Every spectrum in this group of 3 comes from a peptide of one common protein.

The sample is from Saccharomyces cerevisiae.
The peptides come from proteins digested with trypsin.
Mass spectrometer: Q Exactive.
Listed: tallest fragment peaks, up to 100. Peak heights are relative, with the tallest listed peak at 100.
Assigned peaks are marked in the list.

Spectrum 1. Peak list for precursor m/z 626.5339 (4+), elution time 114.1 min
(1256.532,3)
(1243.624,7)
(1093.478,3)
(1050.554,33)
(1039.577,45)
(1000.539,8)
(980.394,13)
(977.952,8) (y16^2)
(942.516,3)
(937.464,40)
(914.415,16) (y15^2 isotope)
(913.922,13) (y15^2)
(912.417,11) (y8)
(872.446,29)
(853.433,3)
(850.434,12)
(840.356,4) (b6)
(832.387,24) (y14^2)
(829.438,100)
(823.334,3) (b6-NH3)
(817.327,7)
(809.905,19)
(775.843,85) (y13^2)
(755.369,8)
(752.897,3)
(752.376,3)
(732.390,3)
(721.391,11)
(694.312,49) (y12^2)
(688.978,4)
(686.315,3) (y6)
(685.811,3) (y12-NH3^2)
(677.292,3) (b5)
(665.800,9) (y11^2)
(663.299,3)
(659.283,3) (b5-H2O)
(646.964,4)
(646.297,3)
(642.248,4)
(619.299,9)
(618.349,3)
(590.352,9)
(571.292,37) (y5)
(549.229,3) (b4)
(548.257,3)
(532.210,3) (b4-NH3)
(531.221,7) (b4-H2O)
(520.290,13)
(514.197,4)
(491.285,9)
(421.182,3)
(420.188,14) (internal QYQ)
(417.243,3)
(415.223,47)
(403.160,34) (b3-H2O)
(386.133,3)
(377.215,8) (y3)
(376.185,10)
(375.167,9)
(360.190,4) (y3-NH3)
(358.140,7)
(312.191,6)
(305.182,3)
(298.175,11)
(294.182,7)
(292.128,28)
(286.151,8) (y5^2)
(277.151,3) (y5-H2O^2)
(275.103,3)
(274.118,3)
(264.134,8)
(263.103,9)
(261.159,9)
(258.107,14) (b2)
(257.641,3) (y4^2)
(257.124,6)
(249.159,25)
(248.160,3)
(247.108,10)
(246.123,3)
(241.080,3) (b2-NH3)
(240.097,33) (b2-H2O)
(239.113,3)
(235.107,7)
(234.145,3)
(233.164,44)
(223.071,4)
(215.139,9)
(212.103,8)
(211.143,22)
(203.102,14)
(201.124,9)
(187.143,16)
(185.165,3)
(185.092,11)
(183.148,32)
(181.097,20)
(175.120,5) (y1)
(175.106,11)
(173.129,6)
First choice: EQYQQYIYGC[Methylthio]IRPEDGHTTR, confident
Probable second peptide in the scan: FIDFINEKPNLNEASK (3+), giving y2 234.145, b2 261.159, y3 305.182, b3 376.185, y8 872.446, y9 1000.539, y11 1243.624

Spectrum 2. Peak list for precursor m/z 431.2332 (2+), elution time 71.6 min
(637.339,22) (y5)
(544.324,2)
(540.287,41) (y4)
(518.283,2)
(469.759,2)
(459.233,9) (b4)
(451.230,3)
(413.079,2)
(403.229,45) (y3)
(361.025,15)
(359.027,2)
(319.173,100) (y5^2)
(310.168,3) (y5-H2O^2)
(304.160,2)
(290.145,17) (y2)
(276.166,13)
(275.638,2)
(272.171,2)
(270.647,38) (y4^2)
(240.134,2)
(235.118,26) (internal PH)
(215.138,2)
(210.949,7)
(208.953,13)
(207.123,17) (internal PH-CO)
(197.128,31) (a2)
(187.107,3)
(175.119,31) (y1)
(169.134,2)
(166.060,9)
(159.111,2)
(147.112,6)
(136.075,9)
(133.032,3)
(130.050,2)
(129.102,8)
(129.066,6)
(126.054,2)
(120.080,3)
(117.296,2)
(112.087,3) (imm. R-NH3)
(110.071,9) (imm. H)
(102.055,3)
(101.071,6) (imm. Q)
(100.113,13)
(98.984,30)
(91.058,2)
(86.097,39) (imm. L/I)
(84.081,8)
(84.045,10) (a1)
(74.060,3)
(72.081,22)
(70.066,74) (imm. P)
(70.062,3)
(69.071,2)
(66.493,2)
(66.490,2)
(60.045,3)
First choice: [Gln->pyro-Glu]-QIPHIDR, confident

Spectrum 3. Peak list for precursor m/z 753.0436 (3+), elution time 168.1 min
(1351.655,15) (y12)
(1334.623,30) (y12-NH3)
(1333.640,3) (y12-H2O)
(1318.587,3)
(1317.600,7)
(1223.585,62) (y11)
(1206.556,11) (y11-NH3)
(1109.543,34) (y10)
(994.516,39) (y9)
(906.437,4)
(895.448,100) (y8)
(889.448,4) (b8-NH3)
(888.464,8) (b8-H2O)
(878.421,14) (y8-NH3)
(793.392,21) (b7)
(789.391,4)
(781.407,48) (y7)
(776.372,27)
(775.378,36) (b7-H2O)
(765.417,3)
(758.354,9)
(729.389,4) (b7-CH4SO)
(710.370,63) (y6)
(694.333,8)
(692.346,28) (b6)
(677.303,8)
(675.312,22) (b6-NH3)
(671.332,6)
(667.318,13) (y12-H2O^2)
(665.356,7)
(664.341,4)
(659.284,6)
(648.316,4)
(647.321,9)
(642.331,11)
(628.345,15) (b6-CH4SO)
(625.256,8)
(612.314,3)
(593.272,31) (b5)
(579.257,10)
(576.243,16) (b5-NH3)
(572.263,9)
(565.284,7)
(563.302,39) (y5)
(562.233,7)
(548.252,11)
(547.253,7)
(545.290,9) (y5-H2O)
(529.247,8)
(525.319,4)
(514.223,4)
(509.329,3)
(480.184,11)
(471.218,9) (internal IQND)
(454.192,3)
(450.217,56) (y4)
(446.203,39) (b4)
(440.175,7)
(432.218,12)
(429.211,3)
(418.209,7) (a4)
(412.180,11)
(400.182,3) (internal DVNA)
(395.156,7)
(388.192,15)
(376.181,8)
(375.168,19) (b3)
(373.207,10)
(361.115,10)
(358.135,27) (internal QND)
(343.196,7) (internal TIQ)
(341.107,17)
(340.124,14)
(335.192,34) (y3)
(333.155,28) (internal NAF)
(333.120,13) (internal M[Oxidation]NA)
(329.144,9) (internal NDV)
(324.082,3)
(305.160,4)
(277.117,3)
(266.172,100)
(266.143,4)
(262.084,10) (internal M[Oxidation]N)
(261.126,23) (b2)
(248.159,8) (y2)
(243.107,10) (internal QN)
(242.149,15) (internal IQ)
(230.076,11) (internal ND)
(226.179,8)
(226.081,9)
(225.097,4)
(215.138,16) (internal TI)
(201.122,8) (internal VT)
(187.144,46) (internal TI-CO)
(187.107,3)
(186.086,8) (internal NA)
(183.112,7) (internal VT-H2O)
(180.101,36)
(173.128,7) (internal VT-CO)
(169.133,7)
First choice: LM[Oxidation]NAFVTIQNDVNAFIDSTK, confident

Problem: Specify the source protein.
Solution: DNA-directed RNA polymerase I subunit RPA190 (RPA190, P10964).